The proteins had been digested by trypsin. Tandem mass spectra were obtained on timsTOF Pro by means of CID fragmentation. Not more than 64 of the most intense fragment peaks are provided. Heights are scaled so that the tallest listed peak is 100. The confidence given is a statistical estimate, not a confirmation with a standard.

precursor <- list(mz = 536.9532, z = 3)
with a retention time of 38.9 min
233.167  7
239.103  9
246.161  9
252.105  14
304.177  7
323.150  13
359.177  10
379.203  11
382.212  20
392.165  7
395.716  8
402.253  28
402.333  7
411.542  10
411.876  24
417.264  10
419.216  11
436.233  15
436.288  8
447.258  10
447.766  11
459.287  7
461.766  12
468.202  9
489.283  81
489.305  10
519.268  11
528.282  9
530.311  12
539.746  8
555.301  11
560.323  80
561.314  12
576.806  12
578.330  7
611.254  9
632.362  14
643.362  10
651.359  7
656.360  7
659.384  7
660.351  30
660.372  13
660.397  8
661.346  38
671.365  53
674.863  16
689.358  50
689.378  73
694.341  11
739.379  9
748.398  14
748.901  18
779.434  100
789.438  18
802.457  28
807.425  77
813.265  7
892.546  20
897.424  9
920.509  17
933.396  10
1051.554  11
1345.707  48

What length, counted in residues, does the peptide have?
Peptide length = 14 residues.

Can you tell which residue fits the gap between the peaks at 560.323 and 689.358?
Observed difference: 129.035. Matching residue: glutamate (E). Residue mass: 129.043.

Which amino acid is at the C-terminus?
R, arginine.

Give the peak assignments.
m/z 246.161: y2
m/z 402.253: y4
m/z 489.283: y5
m/z 560.323: y6
m/z 689.358: y7
m/z 802.457: y8
m/z 674.863: y12^2+
m/z 748.398: y13^2+
m/z 417.264: b3
m/z 660.351: b5
m/z 807.425: b6
m/z 920.509: b7
m/z 671.365: y7-18
m/z 739.379: y13-18^2+
m/z 1345.707: b12-18
m/z 233.167: a2
m/z 632.362: a5
m/z 779.434: a6
m/z 748.901: y13^2+ isotope

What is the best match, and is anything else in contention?
IFRDQFLEASGVAR 0.99

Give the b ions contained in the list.
b3, b5, b6 and b7.

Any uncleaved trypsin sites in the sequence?
1 found, after R3.

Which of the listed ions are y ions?
y2, y4, y5, y6, y7, y8, y12 and y13.